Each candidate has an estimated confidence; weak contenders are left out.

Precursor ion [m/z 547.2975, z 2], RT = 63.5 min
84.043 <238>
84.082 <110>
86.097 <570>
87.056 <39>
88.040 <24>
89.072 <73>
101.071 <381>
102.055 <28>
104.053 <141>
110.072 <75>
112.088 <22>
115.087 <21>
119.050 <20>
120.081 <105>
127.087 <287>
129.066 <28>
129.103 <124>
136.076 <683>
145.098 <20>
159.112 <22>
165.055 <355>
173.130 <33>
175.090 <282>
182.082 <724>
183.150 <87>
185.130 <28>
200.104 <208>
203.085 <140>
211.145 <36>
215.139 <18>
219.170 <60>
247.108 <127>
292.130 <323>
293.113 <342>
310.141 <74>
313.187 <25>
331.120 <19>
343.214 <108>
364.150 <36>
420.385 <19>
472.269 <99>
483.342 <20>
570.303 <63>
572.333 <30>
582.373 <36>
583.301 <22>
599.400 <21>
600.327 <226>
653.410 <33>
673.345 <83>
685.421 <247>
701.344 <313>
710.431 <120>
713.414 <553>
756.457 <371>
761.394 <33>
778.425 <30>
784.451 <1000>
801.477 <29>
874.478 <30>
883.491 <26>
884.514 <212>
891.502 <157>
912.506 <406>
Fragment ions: 86.10 -> L/I immonium; 101.07 -> Q immonium; 104.05 -> M immonium; 112.09 -> R-NH3 immonium; 136.08 -> Y immonium; 175.09 -> a2; 182.08 -> y1; 185.13 -> internal LA; 200.10 -> internal AQ; 203.09 -> b2; 292.13 -> y2-H2O; 293.11 -> y2-NH3; 310.14 -> y2; 313.19 -> internal QLA; 364.15 -> y3-NH3; 472.27 -> b4; 572.33 -> a5; 583.30 -> b5-NH3; 600.33 -> b5; 685.42 -> a6; 713.41 -> b6; 756.46 -> a7; 761.39 -> y6-NH3; 778.43 -> y6; 784.45 -> b7; 874.48 -> y7-NH3; 884.51 -> a8; 891.50 -> y7; 912.51 -> b8
Possible identities:
#1 AMLRQLAQY: 99%
Molecular formula: C48H80N14O13S
Monoisotopic mass: 1092.5750 Da
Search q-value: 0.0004
Protein's organism: Homo sapiens
Observed mass: 1092.580 Da
Order taken from the database: A1-M2

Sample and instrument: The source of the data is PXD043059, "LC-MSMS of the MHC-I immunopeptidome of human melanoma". The sample was sourced from Homo sapiens. Experimental condition: extract: MHC class I immunoprecipitated peptides. Undigested sample; no protease applied. For these measurements the instrument was orbitrap.